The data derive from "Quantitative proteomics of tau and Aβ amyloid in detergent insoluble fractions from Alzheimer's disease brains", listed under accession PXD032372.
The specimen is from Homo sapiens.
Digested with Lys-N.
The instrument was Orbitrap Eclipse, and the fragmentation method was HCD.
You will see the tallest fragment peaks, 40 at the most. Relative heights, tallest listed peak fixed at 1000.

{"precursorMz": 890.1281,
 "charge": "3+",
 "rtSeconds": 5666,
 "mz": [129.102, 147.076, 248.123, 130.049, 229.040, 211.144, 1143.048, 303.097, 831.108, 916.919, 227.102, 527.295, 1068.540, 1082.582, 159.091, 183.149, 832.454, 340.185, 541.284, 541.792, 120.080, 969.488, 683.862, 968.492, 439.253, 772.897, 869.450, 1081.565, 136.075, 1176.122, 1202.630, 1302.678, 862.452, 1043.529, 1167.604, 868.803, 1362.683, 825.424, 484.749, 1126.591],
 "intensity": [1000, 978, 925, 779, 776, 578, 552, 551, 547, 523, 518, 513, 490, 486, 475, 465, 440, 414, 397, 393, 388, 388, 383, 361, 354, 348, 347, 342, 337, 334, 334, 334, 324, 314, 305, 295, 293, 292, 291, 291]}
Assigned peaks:
147.076	y1
248.123	y2
1302.678	y12
968.492	b8
484.749	b8^2
1081.565	b9
541.284	b9^2
683.862	b12^2
1068.540	b19^2
130.049	y1-NH3
211.144	b2-NH3
1202.630	b22-NH3^2
120.080	Imm-F
969.488	b8 iso1
Interpretation: KVIH[Carbamidomethyl]DNFGIVEGLM[Oxidation]TTVHAITATQ
Probability correct: 0.20
Other contenders: KVIHD[Carbamidomethyl]NFGIVEGLM[Oxidation]TTVHAITATQ (0.10)